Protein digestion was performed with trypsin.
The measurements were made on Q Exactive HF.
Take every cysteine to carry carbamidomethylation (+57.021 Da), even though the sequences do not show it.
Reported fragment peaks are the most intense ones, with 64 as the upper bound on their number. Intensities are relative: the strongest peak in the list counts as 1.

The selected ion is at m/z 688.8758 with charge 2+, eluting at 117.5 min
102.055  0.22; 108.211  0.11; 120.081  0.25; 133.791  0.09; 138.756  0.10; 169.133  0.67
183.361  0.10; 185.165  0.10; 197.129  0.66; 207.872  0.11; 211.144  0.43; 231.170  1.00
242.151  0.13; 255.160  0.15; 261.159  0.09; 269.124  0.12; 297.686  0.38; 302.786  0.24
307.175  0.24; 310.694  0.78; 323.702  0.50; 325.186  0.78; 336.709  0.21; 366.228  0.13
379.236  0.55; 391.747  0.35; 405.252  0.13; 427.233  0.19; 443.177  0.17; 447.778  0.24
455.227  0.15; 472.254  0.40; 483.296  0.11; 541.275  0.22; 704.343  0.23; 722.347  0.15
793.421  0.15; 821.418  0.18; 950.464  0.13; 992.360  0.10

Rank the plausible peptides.
#1 NPLFSYVEPVLV | very strong, 99%

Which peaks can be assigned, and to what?
102.055: imm(E)
120.081: imm(F)
231.170: y2
307.175: b3-H2O
325.186: b3
455.227: b4-NH3
472.254: b4
541.275: b5-H2O
704.343: b6-H2O
722.347: b6
793.421: a7
821.418: b7
950.464: b8

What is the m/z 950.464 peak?
Identity of m/z 950.464: b8 - the first 8 residues (NPLFSYVE), charge 1+.

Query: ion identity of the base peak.
Peak at m/z 231.170, assigned y2: the last 2 residues (LV), charge 1+.

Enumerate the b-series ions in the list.
b3, b4, b6, b7 and b8.

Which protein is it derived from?
Large ribosomal subunit protein eL31A (RPL31A, P0C2H8), residues 87 to 98 (other genes whose proteins hold it: 1).